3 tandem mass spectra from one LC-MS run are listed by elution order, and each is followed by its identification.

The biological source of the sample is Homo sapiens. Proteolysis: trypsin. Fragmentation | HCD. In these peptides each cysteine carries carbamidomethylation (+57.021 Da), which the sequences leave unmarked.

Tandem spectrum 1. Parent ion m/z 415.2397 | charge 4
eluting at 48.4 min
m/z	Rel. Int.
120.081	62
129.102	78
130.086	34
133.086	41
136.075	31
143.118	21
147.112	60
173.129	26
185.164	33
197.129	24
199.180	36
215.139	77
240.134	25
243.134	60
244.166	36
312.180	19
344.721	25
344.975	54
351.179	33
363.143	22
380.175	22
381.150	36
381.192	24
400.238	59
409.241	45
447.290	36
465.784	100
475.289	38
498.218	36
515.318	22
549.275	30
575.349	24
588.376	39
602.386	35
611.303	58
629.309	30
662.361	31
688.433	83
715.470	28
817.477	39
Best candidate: EKEELVLELQTAKK
Confidence: 0.99
Intensity explained: 55% | Observed mass: 1656.930 Da | Stretches of unproven order: E1-L5, T11-K13
Fragment assignments: 465.784 [y8^2], 688.433 [y6], 129.102 [y1-H2O], 215.139 [int(EL-CO)], 243.134 [int(EL)], 147.112 [y1], 400.238 [y7-H2O^2], 611.303 [b5-H2O], 409.241 [y7^2], 817.477 [y7], 447.290 [y4], 498.218 [b4-H2O], 130.086 [y1-NH3], 629.309 [b5], 240.134 [b2-H2O], 344.721 [y6^2], 575.349 [y5], 515.318 [y9^2]

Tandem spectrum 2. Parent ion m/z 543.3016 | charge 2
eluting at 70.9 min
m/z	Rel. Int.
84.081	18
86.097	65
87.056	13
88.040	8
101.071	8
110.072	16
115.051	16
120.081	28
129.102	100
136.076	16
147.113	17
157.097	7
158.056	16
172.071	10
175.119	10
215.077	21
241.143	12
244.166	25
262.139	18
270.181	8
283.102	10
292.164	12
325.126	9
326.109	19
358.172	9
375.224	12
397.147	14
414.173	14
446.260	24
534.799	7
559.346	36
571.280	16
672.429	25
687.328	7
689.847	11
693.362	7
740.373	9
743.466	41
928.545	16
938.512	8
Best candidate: [+43.0058]-NGQALLALDK
Confidence: 0.99
Intensity explained: 68% | Observed mass: 1084.589 Da | Stretches of unproven order: none
Fragment assignments: 129.102 [y1-H2O], 86.097 [imm L/I], 743.466 [y7], 559.346 [y5], 672.429 [y6], 446.260 [y4], 215.077 [b2], 326.109 [b3-NH3], 84.081 [imm K-NH3], 262.139 [y2], 147.113 [y1], 928.545 [y9], 158.056 [b1], 397.147 [b4-NH3], 414.173 [b4], 87.056 [imm N], 375.224 [y3], 325.126 [b3-H2O], 101.071 [imm Q], 88.040 [imm D], 693.362 [b7-H2O]

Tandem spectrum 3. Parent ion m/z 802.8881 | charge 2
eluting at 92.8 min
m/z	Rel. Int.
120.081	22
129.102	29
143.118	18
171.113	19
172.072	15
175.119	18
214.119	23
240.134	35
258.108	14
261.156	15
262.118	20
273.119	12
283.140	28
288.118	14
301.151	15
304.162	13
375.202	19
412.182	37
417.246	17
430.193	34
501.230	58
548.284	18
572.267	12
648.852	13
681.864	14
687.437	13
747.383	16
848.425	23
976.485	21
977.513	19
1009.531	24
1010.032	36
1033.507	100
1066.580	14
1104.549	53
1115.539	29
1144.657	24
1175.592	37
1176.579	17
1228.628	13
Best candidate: [+43.0058]-GLSEAAGQTAQMLER
Confidence: 0.99
Intensity explained: 55% | Observed mass: 1603.762 Da | Stretches of unproven order: G1-L2, A10-Q11
Fragment assignments: 1033.507 [y9], 501.230 [b5], 1104.549 [y10], 412.182 [b4-H2O], 1175.592 [y11], 430.193 [b4], 283.140 [b3-H2O], 848.425 [y7], 214.119 [b2], 976.485 [y8], 175.119 [y1], 548.284 [y4], 417.246 [y3], 747.383 [y6], 301.151 [b3], 288.118 [int(SEA)], 304.162 [y2], 572.267 [b6]